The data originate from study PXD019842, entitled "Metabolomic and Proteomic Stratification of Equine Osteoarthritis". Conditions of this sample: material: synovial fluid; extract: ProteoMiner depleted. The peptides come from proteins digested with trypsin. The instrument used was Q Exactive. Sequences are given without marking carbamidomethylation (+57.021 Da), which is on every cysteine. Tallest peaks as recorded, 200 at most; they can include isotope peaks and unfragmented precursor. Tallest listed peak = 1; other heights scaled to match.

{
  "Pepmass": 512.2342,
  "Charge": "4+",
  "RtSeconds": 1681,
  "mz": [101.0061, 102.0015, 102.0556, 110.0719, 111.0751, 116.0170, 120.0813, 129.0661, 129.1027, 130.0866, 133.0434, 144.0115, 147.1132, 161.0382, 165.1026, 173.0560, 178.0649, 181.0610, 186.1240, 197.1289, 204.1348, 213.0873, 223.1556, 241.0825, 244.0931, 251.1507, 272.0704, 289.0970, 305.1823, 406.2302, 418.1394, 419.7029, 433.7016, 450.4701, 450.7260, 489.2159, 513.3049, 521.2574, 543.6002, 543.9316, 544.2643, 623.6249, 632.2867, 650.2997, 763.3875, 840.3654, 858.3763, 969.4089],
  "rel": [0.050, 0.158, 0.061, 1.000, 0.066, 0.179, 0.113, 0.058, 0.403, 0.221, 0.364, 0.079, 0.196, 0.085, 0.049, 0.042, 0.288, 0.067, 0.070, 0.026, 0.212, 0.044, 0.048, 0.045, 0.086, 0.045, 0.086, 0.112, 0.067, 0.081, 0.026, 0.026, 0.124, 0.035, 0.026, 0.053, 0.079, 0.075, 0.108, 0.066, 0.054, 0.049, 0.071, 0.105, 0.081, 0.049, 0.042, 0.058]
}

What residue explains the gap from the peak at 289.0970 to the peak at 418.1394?
The separation is 129.0424, consistent with glutamate (E) at residue mass 129.0426.

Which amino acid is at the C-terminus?
K = lysine.

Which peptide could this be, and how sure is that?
{"CQEPCRDTVHIQ(deam)DTTGK": "99%"}

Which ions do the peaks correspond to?
mz,ion
102.06,immonium E
110.07,immonium H
111.08,immonium H iso1
129.10,y1-H2O
130.09,y1-NH3
133.04,a1
147.11,y1
186.12,y2-H2O
204.13,y2
223.16,internal-HI-CO
251.15,internal-HI
272.07,b2-NH3
289.10,b2
305.18,y3
406.23,y4
418.14,b3
450.73,y8^2+
521.26,y5
543.60,y14^3+
543.93,y14^3+ iso1
544.26,y14^3+ iso2
632.29,y6-H2O
650.30,y6
763.39,y7

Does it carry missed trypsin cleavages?
Missed cleavages: 1; C-terminal to R6.

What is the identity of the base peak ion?
Identity of m/z 110.0719: immonium H - the immonium ion of histidine.

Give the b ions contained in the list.
b2 and b3.